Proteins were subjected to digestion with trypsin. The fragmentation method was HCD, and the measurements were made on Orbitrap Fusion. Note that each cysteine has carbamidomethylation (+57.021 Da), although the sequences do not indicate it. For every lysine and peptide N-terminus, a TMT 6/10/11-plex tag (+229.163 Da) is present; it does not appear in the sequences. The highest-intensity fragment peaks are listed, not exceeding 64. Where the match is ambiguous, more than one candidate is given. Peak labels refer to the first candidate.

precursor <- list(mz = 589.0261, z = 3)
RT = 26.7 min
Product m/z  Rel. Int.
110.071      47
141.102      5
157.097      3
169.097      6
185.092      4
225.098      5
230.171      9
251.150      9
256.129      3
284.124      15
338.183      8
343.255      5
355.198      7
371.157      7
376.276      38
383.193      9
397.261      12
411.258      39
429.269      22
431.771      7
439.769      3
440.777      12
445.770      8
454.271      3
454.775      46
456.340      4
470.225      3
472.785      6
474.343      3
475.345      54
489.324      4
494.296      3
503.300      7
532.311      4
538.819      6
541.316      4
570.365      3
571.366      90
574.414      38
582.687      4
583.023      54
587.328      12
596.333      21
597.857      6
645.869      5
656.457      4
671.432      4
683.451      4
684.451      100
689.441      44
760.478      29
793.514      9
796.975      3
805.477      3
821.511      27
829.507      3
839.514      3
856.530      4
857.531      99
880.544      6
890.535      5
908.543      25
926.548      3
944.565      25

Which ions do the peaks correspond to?
376.28 is y(1)+ +K, 475.35 is y(2)+ +V, 574.41 is y(3)+ +V, 689.44 is y(4)+ +D, 760.48 is y(5)+ +A, 857.53 is y(6)+ +P, 429.27 is y(6)++, 944.57 is y(7)+ +S, 472.79 is y(7)++, 541.32 is y(8)++ +H, 597.86 is y(9)++ +L, 343.26 is b(1)+ +L, 456.34 is b(2)+ +I, 571.37 is b(3)+ +D, 684.45 is b(4)+ +L, 821.51 is b(5)+ +H, 411.26 is b(5)++, 908.54 is b(6)+ +S, 454.78 is b(6)++, 503.30 is b(7)++ +P, 538.82 is b(8)++ +A, 596.33 is b(9)++ +D, 645.87 is b(10)++ +V, 671.43 is y(4)-H2O+, 839.51 is y(6)-H2O+, 926.55 is y(7)-H2O+, 532.31 is y(8)-H2O++, 890.54 is b(6)-H2O+, 445.77 is b(6)-H2O++, 494.30 is b(7)-H2O++, 587.33 is b(9)-H2O++, 656.46 is a(4)+, 793.51 is a(5)+, 880.54 is a(6)+, 583.02 is prec-H2O+++, 141.10 is PA-CO internal, 157.10 is SP-CO internal, 169.10 is PA internal, 185.09 is SP internal, 225.10 is HS internal, 251.15 is LH internal, 256.13 is SPA internal, 284.12 is PAD internal, 338.18 is LHS internal, 371.16 is SPAD internal, 383.19 is PADV internal, 110.07 is H immonium, 230.17 is cleaved tag

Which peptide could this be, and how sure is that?
LIDLHSPADVVK (confidence 99%)

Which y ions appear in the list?
y1, y2, y3, y4, y5, y6, y7, y8 and y9.